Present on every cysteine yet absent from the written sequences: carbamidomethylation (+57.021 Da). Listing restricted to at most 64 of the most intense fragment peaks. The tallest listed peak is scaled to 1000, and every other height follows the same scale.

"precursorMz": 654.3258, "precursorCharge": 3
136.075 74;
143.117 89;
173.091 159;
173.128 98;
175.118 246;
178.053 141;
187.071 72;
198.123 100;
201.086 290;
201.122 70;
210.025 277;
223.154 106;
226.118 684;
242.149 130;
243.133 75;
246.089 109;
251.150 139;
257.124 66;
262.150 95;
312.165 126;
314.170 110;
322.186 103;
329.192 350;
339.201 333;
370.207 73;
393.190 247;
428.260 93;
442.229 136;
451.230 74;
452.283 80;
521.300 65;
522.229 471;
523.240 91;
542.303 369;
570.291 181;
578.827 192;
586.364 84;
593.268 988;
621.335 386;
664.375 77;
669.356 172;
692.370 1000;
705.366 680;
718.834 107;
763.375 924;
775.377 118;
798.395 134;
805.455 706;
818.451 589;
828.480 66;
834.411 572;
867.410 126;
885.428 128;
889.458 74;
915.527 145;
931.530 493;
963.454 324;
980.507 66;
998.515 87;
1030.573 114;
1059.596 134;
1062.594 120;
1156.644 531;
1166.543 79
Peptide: AELQQVESLEAGLAEMSR
Confidence in the match: almost certain, 99%
PTMs: none; Calculated monoisotopic mass: 1959.9572 Da; Error: -0.8 ppm; Explained intensity: 37%; Bond coverage: 15 of 17; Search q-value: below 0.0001; Organism: Pseudomonas aeruginosa
Peaks accounted for: 593.268 is y5, 763.375 is y7, 834.411 is y8, 522.229 is y4, 963.454 is y9, 201.086 is b2, 393.190 is y3, 175.118 is y1, 570.291 is b5, 669.356 is b6, 173.091 is a2, 442.229 is b4, 798.395 is b7, 242.149 is int(AGL), 885.428 is b8, 867.410 is b8-H2O, 314.170 is b3, 262.150 is y2, 998.515 is b9, 370.207 is int(LQQ), 980.507 is b9-H2O
Another precursor seems to contribute: HIAEAVAIPQILYNVPGR, 3+, precursor 654.37. Ions: 251.150 is b2, 322.186 is b3, 329.192 is y3, 428.260 is y4, 451.230 is b4, 542.303 is y5, 621.335 is b6, 692.370 is b7, 705.366 is y6, 805.455 is b8, 818.451 is y7, 931.530 is y8, 1059.596 is y9, 1156.644 is y10

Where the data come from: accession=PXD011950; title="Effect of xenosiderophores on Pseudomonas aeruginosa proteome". The specimen is from Pseudomonas aeruginosa PAO1. The study asks how Pseudomonas aeruginosa changes its proteome when it senses siderophores made by other microbes (xenosiderophores). PAO1 was grown under iron starvation with or without different xenosiderophores, and cell lysates were analysed by shotgun proteomics in biological triplicates. Sample details: strain: PAO1; material: cell lysate; medium: iron-starvation medium. The protease here was trypsin. Instrument used: Q Exactive.